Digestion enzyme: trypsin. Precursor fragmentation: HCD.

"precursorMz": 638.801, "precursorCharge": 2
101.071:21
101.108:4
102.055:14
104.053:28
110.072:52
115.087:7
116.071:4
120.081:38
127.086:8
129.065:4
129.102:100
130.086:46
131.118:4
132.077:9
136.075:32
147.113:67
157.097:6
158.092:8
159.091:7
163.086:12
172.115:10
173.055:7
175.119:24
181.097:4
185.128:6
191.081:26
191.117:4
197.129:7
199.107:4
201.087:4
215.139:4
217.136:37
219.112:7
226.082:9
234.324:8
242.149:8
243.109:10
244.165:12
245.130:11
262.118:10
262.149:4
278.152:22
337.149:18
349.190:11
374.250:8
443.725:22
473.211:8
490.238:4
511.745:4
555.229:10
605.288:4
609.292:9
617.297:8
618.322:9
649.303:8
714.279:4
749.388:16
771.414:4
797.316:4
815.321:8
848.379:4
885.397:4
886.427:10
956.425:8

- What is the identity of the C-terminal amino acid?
  K (lysine).

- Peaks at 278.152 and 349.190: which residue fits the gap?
  The residue matching the gap of 71.038 is alanine (A), residue mass 71.037.

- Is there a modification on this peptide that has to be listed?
  Yes. Present: carbamylation on the N-terminus.

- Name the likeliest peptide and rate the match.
  [Carbamyl]-FAEHGETLAMK
P(correct): 0.99

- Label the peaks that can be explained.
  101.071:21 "unknown"
101.108:4 "immonium K"
102.055:14 "immonium E"
104.053:28 "immonium M"
110.072:52 "immonium H"
115.087:7 "unknown"
116.071:4 "unknown"
120.081:38 "immonium F"
127.086:8 "unknown"
129.065:4 "unknown"
129.102:100 "y1-H2O"
130.086:46 "y1-NH3"
131.118:4 "unknown"
132.077:9 "unknown"
136.075:32 "unknown"
147.113:67 "y1"
157.097:6 "unknown"
158.092:8 "unknown"
159.091:7 "unknown"
163.086:12 "a1"
172.115:10 "unknown"
173.055:7 "unknown"
175.119:24 "unknown"
181.097:4 "unknown"
185.128:6 "LA internal"
191.081:26 "b1"
191.117:4 "unknown"
197.129:7 "TL-H2O internal"
199.107:4 "unknown"
201.087:4 "AE internal"
215.139:4 "TL internal"
217.136:37 "unknown"
219.112:7 "unknown"
226.082:9 "unknown"
234.324:8 "unknown"
242.149:8 "unknown"
243.109:10 "unknown"
244.165:12 "unknown"
245.130:11 "unknown"
262.118:10 "b2"
262.149:4 "unknown"
278.152:22 "y2"
337.149:18 "unknown"
349.190:11 "y3"
374.250:8 "unknown"
443.725:22 "y8++"
473.211:8 "unknown"
490.238:4 "unknown"
511.745:4 "unknown"
555.229:10 "unknown"
605.288:4 "unknown"
609.292:9 "unknown"
617.297:8 "unknown"
618.322:9 "unknown"
649.303:8 "unknown"
714.279:4 "b6"
749.388:16 "y7"
771.414:4 "unknown"
797.316:4 "b7-H2O"
815.321:8 "b7"
848.379:4 "unknown"
885.397:4 "unknown"
886.427:10 "unknown"
956.425:8 "unknown"